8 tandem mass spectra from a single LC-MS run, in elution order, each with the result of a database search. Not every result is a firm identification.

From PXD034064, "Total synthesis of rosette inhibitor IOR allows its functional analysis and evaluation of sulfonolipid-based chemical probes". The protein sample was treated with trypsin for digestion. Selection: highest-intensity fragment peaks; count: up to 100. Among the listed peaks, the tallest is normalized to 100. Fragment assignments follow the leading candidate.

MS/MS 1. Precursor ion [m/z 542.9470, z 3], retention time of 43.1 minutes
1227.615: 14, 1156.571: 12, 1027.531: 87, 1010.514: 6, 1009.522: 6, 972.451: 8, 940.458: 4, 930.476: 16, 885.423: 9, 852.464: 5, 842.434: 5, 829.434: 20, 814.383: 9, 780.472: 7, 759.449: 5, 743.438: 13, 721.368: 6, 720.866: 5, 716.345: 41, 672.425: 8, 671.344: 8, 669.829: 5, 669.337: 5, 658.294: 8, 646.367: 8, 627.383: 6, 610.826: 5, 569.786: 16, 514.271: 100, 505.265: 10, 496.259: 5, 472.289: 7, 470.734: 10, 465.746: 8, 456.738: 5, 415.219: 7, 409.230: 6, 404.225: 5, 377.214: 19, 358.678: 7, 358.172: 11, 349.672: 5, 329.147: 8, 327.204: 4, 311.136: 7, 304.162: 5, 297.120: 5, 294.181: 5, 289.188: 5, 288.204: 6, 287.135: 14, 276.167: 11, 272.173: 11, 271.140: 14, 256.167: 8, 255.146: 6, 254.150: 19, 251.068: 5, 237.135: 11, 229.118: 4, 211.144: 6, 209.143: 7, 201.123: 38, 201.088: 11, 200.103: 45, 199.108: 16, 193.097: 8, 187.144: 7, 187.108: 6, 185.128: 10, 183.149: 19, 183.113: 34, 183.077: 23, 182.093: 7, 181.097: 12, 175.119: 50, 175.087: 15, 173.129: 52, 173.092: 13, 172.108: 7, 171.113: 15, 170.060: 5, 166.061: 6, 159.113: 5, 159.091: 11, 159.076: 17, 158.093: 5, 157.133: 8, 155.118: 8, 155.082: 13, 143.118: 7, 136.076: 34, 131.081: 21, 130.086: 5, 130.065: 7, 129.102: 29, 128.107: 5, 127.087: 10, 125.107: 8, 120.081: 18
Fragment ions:
* 131.081 = int SA-CO
* 158.093 = y1-NH3
* 159.076 = int SA
* 159.091 = immonium W
* 171.113 = int PT-CO
* 172.108 = int AQ-CO
* 173.092 = int AE-CO
* 173.129 = a2
* 175.119 = y1
* 181.097 = int PT-H2O
* 183.077 = int AE-H2O
* 183.113 = b2-H2O
* 199.108 = int PT
* 200.103 = int AQ
* 201.088 = int AE
* 201.123 = b2
* 254.150 = b3-H2O
* 271.140 = int AQA
* 276.167 = y2
* 287.135 = int SAQ
* 311.136 = int QAE-H2O
* 329.147 = int QAE
* 349.672 = y5-H2O++
* 358.172 = int SAQA
* 358.678 = y5++
* 377.214 = y3
* 415.219 = y6++
* 456.738 = y7-H2O++
* 465.746 = y7++
* 496.259 = y4-H2O
* 505.265 = y8-H2O++
* 514.271 = y4
* 569.786 = y9-H2O++
* 669.337 = y11-H2O++
* 669.829 = y11-NH3++
* 716.345 = y5
* 829.434 = y6
* 930.476 = y7
* 1009.522 = y8-H2O
* 1010.514 = y8-NH3
* 1027.531 = y8
* 1156.571 = y9
* 1227.615 = y10
Peptide call: LSAQAEPTIW[+15.9949]HTTR
Confidence: moderate

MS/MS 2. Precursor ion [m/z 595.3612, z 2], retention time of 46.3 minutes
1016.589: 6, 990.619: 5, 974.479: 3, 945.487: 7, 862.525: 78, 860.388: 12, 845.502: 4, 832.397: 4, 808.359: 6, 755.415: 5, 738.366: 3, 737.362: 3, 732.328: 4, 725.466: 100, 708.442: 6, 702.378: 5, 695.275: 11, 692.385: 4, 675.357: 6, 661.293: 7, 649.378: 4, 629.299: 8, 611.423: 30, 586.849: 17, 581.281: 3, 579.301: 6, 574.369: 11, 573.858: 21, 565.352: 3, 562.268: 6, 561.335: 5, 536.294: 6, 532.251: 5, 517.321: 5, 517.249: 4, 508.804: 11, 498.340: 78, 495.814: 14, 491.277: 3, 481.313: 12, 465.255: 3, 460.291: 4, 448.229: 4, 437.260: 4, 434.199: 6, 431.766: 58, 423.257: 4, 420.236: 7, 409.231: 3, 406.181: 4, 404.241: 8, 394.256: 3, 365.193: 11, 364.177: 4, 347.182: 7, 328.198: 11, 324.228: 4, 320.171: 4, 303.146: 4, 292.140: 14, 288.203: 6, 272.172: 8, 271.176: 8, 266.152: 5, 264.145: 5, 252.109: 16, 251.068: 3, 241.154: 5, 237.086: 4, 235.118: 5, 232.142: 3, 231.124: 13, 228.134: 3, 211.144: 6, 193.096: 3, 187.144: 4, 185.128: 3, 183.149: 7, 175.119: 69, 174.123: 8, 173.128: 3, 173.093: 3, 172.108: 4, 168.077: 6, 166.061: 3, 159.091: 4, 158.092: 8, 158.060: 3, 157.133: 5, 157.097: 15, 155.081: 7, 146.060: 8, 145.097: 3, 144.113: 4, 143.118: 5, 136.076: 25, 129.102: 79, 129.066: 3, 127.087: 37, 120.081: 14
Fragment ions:
* 129.102 = a2
* 157.097 = b2
* 158.092 = y1-NH3
* 175.119 = y1
* 183.149 = int IP-CO
* 211.144 = int IP
* 228.134 = int NI
* 252.109 = int HN
* 271.176 = y2-NH3
* 288.203 = y2
* 324.228 = int IPL
* 328.198 = b3
* 365.193 = int HNI
* 423.257 = y7-NH3++
* 431.766 = y7++
* 437.260 = a4
* 448.229 = b4-NH3
* 465.255 = b4
* 481.313 = y4-NH3
* 498.340 = y4
* 508.804 = y8-NH3++
* 517.321 = y8++
* 536.294 = int K[+43.0058]HNI
* 562.268 = b5-NH3
* 579.301 = b5
* 586.849 = precursor-NH3++
* 611.423 = y5
* 675.357 = b6-NH3
* 692.385 = b6
* 708.442 = y6-NH3
* 725.466 = y6
* 845.502 = y7-NH3
* 862.525 = y7
Peptide call: GVK[+43.0058]HNIPLLR
Confidence: moderate

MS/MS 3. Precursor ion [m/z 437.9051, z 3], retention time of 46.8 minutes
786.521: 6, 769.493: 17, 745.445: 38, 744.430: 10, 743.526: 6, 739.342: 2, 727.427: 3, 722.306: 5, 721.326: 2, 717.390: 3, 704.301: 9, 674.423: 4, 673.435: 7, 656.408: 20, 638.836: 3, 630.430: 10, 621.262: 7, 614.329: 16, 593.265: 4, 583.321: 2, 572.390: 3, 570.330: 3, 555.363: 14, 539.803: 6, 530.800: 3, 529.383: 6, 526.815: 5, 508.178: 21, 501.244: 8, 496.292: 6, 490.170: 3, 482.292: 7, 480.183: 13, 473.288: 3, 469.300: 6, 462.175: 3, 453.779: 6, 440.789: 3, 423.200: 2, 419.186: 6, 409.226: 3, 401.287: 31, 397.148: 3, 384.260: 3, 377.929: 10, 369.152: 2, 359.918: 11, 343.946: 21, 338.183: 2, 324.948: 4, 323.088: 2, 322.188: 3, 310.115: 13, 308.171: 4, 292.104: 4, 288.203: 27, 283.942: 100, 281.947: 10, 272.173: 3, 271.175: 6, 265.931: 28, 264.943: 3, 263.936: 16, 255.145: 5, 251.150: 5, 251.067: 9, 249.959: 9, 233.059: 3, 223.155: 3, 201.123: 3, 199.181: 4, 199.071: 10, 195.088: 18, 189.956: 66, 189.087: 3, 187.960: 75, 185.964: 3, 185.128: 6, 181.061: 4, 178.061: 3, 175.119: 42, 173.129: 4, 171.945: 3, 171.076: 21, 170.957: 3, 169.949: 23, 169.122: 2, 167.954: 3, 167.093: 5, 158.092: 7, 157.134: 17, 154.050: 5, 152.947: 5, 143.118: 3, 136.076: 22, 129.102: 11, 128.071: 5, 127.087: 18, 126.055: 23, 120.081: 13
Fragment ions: none
Peptide call: no peptide assigned

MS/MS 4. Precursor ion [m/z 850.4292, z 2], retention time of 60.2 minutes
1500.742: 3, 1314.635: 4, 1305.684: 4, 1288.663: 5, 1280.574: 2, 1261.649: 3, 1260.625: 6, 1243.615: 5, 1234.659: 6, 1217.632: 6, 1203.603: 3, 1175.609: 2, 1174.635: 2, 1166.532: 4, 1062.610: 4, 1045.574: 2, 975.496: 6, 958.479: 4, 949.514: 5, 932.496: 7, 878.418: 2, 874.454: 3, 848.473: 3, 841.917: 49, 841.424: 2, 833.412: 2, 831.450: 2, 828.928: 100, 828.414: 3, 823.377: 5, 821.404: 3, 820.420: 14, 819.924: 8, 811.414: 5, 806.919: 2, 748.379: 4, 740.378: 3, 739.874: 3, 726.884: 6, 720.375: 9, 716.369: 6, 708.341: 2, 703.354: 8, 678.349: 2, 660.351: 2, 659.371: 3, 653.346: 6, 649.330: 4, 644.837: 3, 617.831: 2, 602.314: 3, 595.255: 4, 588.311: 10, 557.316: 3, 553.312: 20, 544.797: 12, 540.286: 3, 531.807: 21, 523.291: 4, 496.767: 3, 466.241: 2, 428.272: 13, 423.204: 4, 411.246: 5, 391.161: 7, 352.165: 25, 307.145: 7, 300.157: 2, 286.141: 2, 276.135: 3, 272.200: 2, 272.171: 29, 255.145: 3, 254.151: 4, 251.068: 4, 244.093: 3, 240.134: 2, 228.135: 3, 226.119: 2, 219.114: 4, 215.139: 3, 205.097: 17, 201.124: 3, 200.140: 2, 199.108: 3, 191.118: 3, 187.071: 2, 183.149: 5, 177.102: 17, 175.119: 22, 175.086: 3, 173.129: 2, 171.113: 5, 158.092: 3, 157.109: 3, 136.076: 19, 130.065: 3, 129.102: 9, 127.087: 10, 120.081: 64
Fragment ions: none
Peptide call: no peptide assigned

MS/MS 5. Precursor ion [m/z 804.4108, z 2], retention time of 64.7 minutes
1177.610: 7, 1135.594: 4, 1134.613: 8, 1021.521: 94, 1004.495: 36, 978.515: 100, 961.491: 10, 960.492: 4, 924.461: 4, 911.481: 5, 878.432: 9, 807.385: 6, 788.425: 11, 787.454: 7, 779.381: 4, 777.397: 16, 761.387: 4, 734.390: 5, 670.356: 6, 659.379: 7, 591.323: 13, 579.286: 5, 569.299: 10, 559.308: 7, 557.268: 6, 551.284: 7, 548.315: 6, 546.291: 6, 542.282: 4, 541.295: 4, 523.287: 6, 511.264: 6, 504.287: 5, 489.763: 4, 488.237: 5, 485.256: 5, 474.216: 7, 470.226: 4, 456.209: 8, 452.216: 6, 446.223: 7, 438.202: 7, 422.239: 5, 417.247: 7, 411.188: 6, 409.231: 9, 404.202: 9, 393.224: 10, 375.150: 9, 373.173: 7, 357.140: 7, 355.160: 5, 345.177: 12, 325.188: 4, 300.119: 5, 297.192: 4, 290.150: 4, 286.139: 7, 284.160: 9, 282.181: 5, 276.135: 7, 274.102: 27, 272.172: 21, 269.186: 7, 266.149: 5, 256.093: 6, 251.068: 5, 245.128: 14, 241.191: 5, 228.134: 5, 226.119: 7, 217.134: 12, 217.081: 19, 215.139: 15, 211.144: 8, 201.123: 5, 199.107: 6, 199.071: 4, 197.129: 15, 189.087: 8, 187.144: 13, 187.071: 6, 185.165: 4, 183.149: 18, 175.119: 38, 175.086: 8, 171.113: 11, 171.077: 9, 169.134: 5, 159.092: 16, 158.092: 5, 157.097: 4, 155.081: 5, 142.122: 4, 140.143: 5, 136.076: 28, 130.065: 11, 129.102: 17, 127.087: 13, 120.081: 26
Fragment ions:
* 120.081 = immonium F
* 158.092 = y1-NH3
* 159.092 = immonium W
* 175.119 = y1
* 187.144 = a2
* 197.129 = b2-H2O
* 215.139 = b2
* 256.093 = int SEG-H2O
* 274.102 = int SEG
* 284.160 = b3-H2O
* 286.139 = int EGV
* 373.173 = int SEGV
* 375.150 = int TSEG
* 470.226 = b5-H2O
* 488.237 = b5
* 504.287 = y4
* 511.264 = y8++
* 569.299 = b6-H2O
* 591.323 = y5
* 777.397 = y6
* 924.461 = y7
* 1004.495 = y8-NH3
* 1021.521 = y8
* 1177.610 = y10
Peptide call: LTSEGVPFWSGTK[+43.0058]R
Confidence: strong

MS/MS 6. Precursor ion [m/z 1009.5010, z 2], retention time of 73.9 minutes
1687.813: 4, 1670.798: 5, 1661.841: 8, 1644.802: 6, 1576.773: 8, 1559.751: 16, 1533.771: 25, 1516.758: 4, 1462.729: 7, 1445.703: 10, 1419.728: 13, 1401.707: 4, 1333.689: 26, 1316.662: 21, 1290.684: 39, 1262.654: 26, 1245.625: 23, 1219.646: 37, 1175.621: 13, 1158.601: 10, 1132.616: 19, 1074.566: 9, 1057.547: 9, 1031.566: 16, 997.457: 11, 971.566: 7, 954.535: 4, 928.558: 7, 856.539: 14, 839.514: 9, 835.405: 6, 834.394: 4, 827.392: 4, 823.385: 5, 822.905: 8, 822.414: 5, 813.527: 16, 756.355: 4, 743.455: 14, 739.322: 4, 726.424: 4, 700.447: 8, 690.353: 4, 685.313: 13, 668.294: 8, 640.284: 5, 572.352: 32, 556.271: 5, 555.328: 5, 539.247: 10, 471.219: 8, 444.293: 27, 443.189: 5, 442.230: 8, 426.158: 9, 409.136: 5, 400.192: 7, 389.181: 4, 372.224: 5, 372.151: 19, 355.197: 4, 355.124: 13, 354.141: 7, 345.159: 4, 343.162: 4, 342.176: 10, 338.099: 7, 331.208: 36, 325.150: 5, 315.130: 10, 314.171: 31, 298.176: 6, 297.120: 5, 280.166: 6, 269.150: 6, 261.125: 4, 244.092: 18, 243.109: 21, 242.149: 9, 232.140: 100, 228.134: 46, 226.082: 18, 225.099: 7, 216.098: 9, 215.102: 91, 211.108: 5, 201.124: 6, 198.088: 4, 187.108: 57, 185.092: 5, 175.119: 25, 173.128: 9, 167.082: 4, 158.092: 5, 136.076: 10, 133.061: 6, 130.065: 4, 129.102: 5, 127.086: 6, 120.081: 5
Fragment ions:
* 158.092 = y1-NH3
* 175.119 = y1
* 187.108 = a2
* 215.102 = b2
* 216.098 = int NE-CO
* 226.082 = int NE-H2O
* 228.134 = int VQ
* 232.140 = y2
* 242.149 = int QL
* 243.109 = int QN
* 244.092 = int NE
* 297.120 = int NEA-H2O
* 314.171 = b3
* 315.130 = int NEA
* 331.208 = y3
* 342.176 = int VQN
* 354.141 = int QNE-H2O
* 372.151 = int QNE
* 442.230 = b4
* 443.189 = int QNEA
* 444.293 = y4
* 471.219 = int VQNE
* 539.247 = b5-NH3
* 555.328 = y5-NH3
* 556.271 = b5
* 572.352 = y5
* 668.294 = b6-NH3
* 685.313 = b6
* 726.424 = y6-NH3
* 739.322 = b7-NH3
* 743.455 = y6
* 756.355 = b7
* 835.405 = b15-H2O++
* 839.514 = y7-NH3
* 856.539 = y7
* 954.535 = y8-NH3
* 971.566 = y8
* 1057.547 = y9-NH3
* 1074.566 = y9
* 1158.601 = y10-NH3
* 1175.621 = y10
* 1245.625 = y11-NH3
* 1262.654 = y11
* 1316.662 = y12-NH3
* 1333.689 = y12
* 1445.703 = y13-NH3
* 1462.729 = y13
* 1559.751 = y14-NH3
* 1576.773 = y14
* 1687.813 = b15
Peptide call: DVVQNEASTCDLK[+43.0058]QLVGR
Confidence: weak

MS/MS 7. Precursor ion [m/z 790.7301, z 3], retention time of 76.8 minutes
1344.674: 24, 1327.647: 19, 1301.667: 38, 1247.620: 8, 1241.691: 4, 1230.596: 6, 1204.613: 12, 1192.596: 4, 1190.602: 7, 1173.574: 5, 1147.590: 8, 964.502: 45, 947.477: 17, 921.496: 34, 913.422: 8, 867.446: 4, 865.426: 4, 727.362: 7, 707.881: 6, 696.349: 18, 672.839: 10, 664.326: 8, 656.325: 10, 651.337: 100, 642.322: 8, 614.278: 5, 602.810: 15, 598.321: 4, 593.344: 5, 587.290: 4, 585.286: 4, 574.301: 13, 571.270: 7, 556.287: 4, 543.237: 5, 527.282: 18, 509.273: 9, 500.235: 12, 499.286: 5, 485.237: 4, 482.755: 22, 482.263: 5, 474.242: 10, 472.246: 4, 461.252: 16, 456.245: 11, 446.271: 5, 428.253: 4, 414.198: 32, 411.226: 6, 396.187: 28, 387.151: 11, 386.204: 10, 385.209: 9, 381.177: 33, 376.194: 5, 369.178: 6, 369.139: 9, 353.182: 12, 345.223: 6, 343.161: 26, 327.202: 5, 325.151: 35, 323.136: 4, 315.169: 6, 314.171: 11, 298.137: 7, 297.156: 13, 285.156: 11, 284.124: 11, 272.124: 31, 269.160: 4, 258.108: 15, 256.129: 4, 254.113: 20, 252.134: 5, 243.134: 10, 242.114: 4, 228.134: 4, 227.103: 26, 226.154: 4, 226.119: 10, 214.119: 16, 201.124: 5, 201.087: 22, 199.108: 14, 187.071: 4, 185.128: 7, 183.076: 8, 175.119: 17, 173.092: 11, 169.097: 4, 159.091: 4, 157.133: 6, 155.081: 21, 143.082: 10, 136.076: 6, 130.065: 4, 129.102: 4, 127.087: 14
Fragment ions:
* 127.087 = int PG-CO
* 143.082 = int AA
* 155.081 = int PG
* 157.133 = int AI-CO
* 173.092 = a2
* 175.119 = y1
* 183.076 = b2-H2O
* 185.128 = int AI
* 187.071 = int AD
* 199.108 = int PE-CO
* 201.087 = b2
* 214.119 = int AAA
* 227.103 = int PE
* 243.134 = int IE
* 252.134 = int PGP
* 254.113 = b3-H2O
* 258.108 = int AAD
* 269.160 = int PK[+43.0058]
* 272.124 = b3
* 284.124 = int GPE
* 285.156 = int AAAA
* 314.171 = int AIE
* 315.169 = a4
* 325.151 = b4-H2O
* 327.202 = int AAAI
* 343.161 = b4
* 345.223 = y3
* 381.177 = int PGPE
* 385.209 = int AAIE
* 386.204 = a5
* 387.151 = int EAAD
* 396.187 = b5-H2O
* 414.198 = b5
* 446.271 = y4
* 474.242 = y8-NH3++
* 482.755 = y8++
* 499.286 = a6
* 509.273 = b6-H2O
* 527.282 = b6
* 587.290 = y10-NH3++
* 593.344 = y5
* 656.325 = b7
* 664.326 = y12-NH3++
* 672.839 = y12++
* 696.349 = y6
* 727.362 = b8
* 867.446 = y7
* 913.422 = b10
* 947.477 = y8-NH3
* 964.502 = y8
* 1173.574 = y10-NH3
* 1190.602 = y10
* 1230.596 = y11-NH3
* 1247.620 = y11
* 1327.647 = y12-NH3
* 1344.674 = y12
Peptide call: EAAAAIEAADLPGPEPK[+43.0058]CFTGIR
Confidence: weak

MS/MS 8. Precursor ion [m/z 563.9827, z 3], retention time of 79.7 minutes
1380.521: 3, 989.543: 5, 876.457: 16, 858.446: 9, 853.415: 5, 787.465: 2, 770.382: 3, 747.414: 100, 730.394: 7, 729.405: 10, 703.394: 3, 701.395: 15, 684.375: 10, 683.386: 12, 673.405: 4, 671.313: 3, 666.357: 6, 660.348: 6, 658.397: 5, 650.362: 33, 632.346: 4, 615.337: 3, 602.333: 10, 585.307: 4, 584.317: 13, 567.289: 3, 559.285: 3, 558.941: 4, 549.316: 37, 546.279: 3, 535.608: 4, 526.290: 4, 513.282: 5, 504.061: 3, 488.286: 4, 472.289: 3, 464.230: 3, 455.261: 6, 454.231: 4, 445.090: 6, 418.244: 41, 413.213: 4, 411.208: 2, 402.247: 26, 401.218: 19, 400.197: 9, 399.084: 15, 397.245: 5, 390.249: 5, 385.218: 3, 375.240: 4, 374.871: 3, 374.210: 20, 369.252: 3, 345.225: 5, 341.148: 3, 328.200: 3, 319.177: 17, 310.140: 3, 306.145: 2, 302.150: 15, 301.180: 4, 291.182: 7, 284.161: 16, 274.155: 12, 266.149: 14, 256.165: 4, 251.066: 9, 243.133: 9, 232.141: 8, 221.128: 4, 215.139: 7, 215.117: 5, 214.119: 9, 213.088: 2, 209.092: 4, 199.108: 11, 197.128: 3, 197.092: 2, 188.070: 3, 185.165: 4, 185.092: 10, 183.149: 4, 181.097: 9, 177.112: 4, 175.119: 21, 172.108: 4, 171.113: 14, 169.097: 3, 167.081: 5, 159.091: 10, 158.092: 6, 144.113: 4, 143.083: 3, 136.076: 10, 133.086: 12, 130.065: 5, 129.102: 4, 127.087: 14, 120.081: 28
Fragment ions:
* 120.081 = immonium F
* 144.113 = a1
* 158.092 = y1-NH3
* 167.081 = int PS-H2O
* 171.113 = int GL
* 172.108 = b1
* 175.119 = y1
* 181.097 = int PT-H2O
* 185.092 = int PS
* 197.128 = int VP
* 199.108 = int PT
* 215.117 = y2-NH3
* 215.139 = int IE-CO
* 232.141 = y2
* 243.133 = int IE
* 266.149 = int VPS-H2O
* 284.161 = int VPS
* 291.182 = a2
* 302.150 = b2-NH3
* 306.145 = int TFG
* 319.177 = b2
* 328.200 = y3-NH3
* 345.225 = y3
* 374.210 = y7++
* 385.218 = y4-NH3
* 390.249 = a3
* 397.245 = int PSVI
* 401.218 = b3-NH3
* 402.247 = y4
* 418.244 = b3
* 526.290 = int PSVIE
* 549.316 = y5
* 584.317 = b5-H2O
* 585.307 = b5-NH3
* 602.333 = b5
* 632.346 = y6-H2O
* 650.362 = y6
* 673.405 = a6
* 683.386 = b6-H2O
* 684.375 = b6-NH3
* 701.395 = b6
* 729.405 = y7-H2O
* 730.394 = y7-NH3
* 747.414 = y7
* 858.446 = y8-H2O
* 876.457 = y8
* 989.543 = y9
Peptide call: [+43.0058]-KFVPSVIEPTFGLGR
Confidence: moderate
Not ruled out: K[+43.0058]FVPSVIEPTFGLGR (very weak)
Positional isomers that this scan does not fully resolve.